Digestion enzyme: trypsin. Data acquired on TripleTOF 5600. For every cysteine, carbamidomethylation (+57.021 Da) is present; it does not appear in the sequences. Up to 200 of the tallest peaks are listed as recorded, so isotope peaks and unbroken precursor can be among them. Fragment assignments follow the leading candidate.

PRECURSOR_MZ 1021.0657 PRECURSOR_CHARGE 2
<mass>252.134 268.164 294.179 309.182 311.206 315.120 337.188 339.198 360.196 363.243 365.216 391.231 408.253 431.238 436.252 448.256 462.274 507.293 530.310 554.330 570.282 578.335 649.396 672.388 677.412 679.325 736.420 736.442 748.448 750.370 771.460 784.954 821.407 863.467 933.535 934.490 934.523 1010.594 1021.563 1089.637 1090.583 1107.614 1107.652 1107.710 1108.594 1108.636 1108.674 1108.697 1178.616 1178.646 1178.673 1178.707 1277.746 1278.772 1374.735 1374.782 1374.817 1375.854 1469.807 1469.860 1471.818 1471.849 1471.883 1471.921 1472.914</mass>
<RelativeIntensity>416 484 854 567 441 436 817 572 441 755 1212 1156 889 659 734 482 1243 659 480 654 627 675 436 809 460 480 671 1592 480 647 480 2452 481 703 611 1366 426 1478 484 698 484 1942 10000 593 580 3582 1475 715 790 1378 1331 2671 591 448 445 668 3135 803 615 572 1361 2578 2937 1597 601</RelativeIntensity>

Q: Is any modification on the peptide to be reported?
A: No, none to report.

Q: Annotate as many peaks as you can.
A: int. GPP (252.13), int. APPA (337.19), y4 (360.20), y5 (431.24), int. PPPVA (462.27), int. PPAAVA (507.29), y6 (530.31), y13 2+ (554.33), b6 (570.28), y8 (672.39), y17 2+ (736.42), y9 (771.46), y18 2+ (784.95), b9 (863.47), b10 (934.49), y12 (1010.59), y13-NH3 (1090.58), y13 (1107.61), y14 (1178.67), y15 (1277.75), y16 (1374.78), y17 (1471.85)

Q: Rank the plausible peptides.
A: LAACGPPPVAPPAAVAAVAGGAR, 99%

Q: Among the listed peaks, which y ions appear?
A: y4, y5, y6, y8, y9, y12, y13, y14, y15, y16, y17 and y18.